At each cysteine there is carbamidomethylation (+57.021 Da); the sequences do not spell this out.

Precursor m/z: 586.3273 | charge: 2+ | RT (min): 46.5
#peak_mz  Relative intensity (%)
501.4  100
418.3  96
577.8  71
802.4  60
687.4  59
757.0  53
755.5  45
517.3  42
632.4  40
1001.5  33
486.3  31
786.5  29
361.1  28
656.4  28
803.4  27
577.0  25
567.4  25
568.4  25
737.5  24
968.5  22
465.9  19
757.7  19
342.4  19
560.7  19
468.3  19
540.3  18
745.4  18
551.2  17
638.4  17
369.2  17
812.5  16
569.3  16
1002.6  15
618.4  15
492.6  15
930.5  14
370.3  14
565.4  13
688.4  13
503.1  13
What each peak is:
- y5+, 503.1
- y6+, 632.4
- y7+, 745.4
- y8+, 802.4
- y9+, 930.5
- y9++, 465.9
- y10+, 1001.5
- y10++, 501.4
- b6+, 540.3
- b10+, 968.5
- y8+ isotope, 803.4
- y10+ isotope, 1002.6
Peptide matches: {"AVAQGIEDAIGK": 0.99}
Formula: C50H86N14O18
Intensity explained: 32%
Bond coverage: 7 of 11
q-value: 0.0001
Observed mass: 1170.640 Da

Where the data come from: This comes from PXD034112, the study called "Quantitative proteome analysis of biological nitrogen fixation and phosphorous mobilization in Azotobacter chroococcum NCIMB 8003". Conditions of this sample: organism: Azotobacter chroococcum; strain: NCIMB 8003; material: cells. Enzymatic digestion was performed using trypsin. Instrument and fragmentation method: Orbitrap Fusion, CID. Low-resolution MS/MS; allow 0.5 m/z on fragment masses.